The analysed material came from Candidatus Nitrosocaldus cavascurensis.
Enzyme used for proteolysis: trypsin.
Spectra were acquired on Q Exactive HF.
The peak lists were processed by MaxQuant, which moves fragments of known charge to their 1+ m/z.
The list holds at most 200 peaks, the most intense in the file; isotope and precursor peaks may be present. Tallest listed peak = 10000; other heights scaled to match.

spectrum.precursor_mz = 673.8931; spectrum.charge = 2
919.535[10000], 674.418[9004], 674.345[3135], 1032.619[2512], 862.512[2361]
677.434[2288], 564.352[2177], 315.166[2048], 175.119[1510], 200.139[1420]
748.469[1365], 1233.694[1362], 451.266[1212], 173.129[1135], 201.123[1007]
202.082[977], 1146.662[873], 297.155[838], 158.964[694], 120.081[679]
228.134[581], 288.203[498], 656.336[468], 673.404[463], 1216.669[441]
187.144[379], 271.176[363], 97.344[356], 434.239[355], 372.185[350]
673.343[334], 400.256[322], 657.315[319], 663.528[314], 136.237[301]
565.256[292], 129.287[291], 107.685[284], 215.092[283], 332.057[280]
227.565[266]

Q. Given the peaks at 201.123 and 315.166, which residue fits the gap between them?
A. With a residue mass of 114.043, asparagine (N) matches the gap of 114.043.

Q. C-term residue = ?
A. Arginine [R].

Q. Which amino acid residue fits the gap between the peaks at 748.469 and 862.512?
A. Peak-to-peak difference 114.043; matches asparagine (N), residue mass 114.043.

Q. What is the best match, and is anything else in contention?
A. ISNLGNAILYIR [99%]

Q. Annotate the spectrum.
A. 919.535 y8, 1032.619 y9, 862.512 y7, 677.434 y5, 564.352 y4, 315.166 b3, 175.119 y1, 200.139 internal-NL-CO, 748.469 y6, 1233.694 y11, 451.266 y3, 173.129 a2, 201.123 b2, 202.082 internal-SN, 1146.662 y10, 297.155 b3-H2O, 228.134 internal-NL, 288.203 y2, 1216.669 y11-NH3, 271.176 y2-NH3, 434.239 y3-NH3, 372.185 internal-SNLG